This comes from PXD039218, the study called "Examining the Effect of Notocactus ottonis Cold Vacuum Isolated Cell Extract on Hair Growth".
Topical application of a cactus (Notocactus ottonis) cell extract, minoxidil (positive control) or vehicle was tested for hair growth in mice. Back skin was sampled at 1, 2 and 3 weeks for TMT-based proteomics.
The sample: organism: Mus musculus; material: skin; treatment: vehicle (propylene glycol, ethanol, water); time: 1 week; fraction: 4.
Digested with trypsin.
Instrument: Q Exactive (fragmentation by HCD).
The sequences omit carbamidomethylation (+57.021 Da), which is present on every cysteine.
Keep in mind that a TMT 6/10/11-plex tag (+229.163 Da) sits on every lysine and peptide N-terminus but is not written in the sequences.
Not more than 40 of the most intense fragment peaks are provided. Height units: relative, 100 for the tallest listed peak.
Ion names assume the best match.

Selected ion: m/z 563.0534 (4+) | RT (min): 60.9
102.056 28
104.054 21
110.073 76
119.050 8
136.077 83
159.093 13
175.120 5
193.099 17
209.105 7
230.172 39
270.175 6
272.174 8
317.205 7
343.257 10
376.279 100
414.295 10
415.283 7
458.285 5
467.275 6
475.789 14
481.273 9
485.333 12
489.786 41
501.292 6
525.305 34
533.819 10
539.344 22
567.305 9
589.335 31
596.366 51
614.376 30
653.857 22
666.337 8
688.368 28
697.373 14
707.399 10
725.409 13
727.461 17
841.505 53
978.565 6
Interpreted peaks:
  102.056 imm(E)
  104.054 imm(M)
  110.073 imm(H)
  136.077 imm(Y)
  209.105 int(HA)
  230.172 tag ion
  270.175 y2++
  343.257 b1+
  376.279 y1+
  414.295 b2+
  481.273 b7-NH3++
  485.333 b3+
  489.786 b7++
  525.305 b8++
  539.344 y2+
  589.335 b9++
  596.366 y3+
  614.376 b4+
  653.857 b10++
  688.368 b11-H2O++
  697.373 b11++
  707.399 y4-H2O+
  725.409 y4+
  727.461 b5+
  841.505 b6+
  978.565 b7+
Best match: LAAELNHAQESMEGYK
Est. probability: 99%
Modifications: only the fixed ones | Elemental formula: C92[13C]8H159N23[15N]2O31S | Backbone bonds with an ion: 15 of 15 | Neutral mass: 2248.184 Da | Stretches of unproven order: none